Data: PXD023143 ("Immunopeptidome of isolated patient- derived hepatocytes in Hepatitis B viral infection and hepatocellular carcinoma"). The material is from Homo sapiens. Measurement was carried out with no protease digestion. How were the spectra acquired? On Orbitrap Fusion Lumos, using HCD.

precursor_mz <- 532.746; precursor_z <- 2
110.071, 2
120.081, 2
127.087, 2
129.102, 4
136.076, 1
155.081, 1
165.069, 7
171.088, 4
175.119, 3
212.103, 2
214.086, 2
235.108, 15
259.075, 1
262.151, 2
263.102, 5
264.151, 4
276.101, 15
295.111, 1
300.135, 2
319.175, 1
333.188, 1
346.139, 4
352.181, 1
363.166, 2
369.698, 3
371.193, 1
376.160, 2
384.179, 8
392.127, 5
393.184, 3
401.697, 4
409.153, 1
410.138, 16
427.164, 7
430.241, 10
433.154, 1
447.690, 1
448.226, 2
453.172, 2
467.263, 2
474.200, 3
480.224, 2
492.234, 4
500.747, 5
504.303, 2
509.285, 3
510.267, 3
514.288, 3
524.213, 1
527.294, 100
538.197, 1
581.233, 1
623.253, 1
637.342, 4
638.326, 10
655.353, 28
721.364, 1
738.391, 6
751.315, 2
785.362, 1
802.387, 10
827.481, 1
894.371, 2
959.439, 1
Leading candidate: DFM(ox)QPPASR 99%
Modifications: oxidation on M3
Chemical formula: C45H69N13O15S
Monoisotopic mass: 1063.4757 Da
Matched intensity: 77%
Backbone bonds with an ion: 7 of 8
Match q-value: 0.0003
Source protein: Protein MON2 homolog (MON2, Q7Z3U7)
Protein positions: 1703-1711
Residues whose order the peaks leave open: D1-F2
Explained peaks: {"120.081": "Imm-F", "175.119": "y1", "235.108": "a2", "262.151": "y2", "263.102": "b2", "264.151": "y5²⁺", "276.101": "internal M(ox)Q", "295.111": "internal FM(ox)", "319.175": "y6-H2O²⁺", "333.188": "y3", "346.139": "b3-CH4SO", "369.698": "y7-CH4SO²⁺", "392.127": "b3-H2O", "393.184": "y7-NH3²⁺", "401.697": "y7²⁺", "410.138": "b3", "430.241": "y4", "474.200": "b4-CH4SO", "500.747": "prec-CH4SO²⁺", "509.285": "y5-H2O", "510.267": "y5-NH3", "527.294": "y5", "538.197": "b4", "637.342": "y6-H2O", "638.326": "y6-NH3", "655.353": "y6", "738.391": "y7-CH4SO", "785.362": "y7-NH3", "802.387": "y7"}